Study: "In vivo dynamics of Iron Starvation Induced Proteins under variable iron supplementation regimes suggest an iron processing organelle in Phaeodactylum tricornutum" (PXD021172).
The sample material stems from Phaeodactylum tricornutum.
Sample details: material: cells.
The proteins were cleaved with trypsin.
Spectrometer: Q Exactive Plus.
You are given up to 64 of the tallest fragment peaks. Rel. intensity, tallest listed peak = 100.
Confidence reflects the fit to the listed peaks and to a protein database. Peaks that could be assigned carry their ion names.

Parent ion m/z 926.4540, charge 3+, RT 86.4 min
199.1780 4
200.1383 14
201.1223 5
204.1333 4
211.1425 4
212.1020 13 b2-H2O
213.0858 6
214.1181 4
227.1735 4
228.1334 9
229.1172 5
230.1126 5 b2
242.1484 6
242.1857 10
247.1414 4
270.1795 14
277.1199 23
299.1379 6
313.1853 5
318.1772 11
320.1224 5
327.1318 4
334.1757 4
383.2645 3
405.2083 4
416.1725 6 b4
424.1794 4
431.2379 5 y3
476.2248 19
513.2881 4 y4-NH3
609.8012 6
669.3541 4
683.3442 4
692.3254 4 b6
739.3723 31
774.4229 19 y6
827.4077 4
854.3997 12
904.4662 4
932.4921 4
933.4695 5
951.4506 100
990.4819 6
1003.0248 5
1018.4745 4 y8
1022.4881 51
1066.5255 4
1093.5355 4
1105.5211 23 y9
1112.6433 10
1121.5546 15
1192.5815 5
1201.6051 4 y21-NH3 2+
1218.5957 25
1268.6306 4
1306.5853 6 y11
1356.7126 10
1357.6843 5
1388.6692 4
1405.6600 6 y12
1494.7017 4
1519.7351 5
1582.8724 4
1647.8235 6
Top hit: (cam)-ATEGLYYYLGAIVNSSEDPFVHFK
Posterior probability: 0.40
Also possible: none of these (0.60)
Observed mass: 2776.340 Da